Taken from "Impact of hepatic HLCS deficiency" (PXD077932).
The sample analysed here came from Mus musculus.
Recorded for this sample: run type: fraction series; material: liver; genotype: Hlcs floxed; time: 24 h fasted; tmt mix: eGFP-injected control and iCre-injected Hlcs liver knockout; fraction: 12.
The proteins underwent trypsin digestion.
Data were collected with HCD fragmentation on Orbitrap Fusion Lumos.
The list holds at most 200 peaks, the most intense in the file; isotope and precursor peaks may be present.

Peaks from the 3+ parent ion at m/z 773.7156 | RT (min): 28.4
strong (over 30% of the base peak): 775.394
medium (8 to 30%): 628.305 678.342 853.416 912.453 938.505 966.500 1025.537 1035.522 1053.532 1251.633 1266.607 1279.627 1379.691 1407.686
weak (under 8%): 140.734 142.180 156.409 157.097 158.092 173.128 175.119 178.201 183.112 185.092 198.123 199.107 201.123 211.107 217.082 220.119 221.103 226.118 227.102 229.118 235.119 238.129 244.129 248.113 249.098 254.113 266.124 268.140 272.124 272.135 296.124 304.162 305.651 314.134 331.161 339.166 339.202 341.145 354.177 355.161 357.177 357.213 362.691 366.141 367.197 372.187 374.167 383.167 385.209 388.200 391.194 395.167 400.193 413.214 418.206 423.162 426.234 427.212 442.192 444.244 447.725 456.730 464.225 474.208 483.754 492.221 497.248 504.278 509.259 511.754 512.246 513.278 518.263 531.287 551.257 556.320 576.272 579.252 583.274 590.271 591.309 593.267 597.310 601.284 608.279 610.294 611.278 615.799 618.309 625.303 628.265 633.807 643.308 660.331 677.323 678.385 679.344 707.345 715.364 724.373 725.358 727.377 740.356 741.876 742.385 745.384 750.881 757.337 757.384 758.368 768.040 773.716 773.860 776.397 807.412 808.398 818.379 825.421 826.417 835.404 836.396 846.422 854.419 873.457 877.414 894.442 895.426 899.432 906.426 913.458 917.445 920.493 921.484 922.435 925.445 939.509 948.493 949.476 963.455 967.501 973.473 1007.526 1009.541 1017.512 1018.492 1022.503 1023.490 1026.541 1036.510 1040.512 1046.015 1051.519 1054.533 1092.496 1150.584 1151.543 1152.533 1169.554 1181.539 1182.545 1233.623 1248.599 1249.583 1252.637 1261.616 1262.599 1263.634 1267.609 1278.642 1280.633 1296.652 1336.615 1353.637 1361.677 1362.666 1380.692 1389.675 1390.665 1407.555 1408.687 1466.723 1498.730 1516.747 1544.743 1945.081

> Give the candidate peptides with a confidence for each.
EVQRDPQLSPEQHPSSLSER
Estimated confidence: 99%

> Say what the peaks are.
175.12  y1
304.16  y2
391.19  y3
504.28  y4
591.31  y5
678.34  y6
775.39  y7
388.20  y7++
912.45  y8
456.73  y8++
1040.51  y9
1169.55  y10
1266.61  y11
633.81  y11++
1353.64  y12
677.32  y12++
1466.72  y13
846.42  y15++
1046.02  y18++
229.12  b2
357.18  b3
513.28  b4
628.31  b5
725.36  b6
853.42  b7
427.21  b7++
966.50  b8
483.75  b8++
1053.53  b9
1150.58  b10
1279.63  b11
1407.69  b12
1544.74  b13
158.09  y1-NH3
374.17  y3-NH3
244.13  y4-NH3++
660.33  y6-H2O
331.16  y6-NH3++
757.38  y7-H2O
758.37  y7-NH3
894.44  y8-H2O
895.43  y8-NH3
447.73  y8-H2O++
1022.50  y9-H2O
1023.49  y9-NH3
511.75  y9-H2O++
512.25  y9-NH3++
1151.54  y10-H2O
576.27  y10-H2O++
1248.60  y11-H2O
1249.58  y11-NH3
1336.62  y12-NH3
973.47  y17-NH3++
211.11  b2-H2O
339.17  b3-H2O
610.29  b5-H2O
611.28  b5-NH3
305.65  b5-H2O++
707.35  b6-H2O
354.18  b6-H2O++
835.40  b7-H2O
836.40  b7-NH3
418.21  b7-H2O++
948.49  b8-H2O
949.48  b8-NH3
1035.52  b9-H2O
1036.51  b9-NH3
518.26  b9-H2O++
1261.62  b11-H2O
1262.60  b11-NH3
1389.68  b12-H2O
899.43  b16-H2O++
201.12  a2
825.42  a7
938.51  a8
1025.54  a9
1251.63  a11
1379.69  a12
1516.75  a13
768.04  prec-NH3+++
773.72  prec+++
157.10  int SP-CO
185.09  int SP
198.12  int PQ-CO
199.11  int PE-CO
217.08  int SE
226.12  int PQ
227.10  int PE
235.12  int HP
238.13  int QH-CO
254.11  int PSS-H2O
266.12  int QH
272.12  int PSS
272.14  int RD
296.12  int SPE-H2O
314.13  int SPE
339.20  int PQL
341.15  int DPQ
355.16  int PEQ
385.21  int PSSL
395.17  int EQH
400.19  int QRD
426.23  int PQLS
442.19  int SPEQ
492.22  int PEQH
497.25  int QRDP
601.28  int PSSLSE
679.34  y6 isotope
776.40  y7 isotope
854.42  b7 isotope
913.46  y8 isotope
939.51  a8 isotope
967.50  b8 isotope
1026.54  a9 isotope
1054.53  b9 isotope
1252.64  a11 isotope
1267.61  y11 isotope
1280.63  b11 isotope
1380.69  a12 isotope
1408.69  b12 isotope

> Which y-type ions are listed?
y1, y2, y3, y4, y5, y6, y7, y8, y9, y10, y11, y12, y13, y15 and y18.

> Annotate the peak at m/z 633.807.
m/z 633.807 corresponds to y11++, i.e. the last 11 residues (PEQHPSSLSER), charge 2+.

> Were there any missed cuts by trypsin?
1, after R4.

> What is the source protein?
Cordon-bleu protein-like 1 (Cobll1, Q3UMF0), residues 985 to 1004.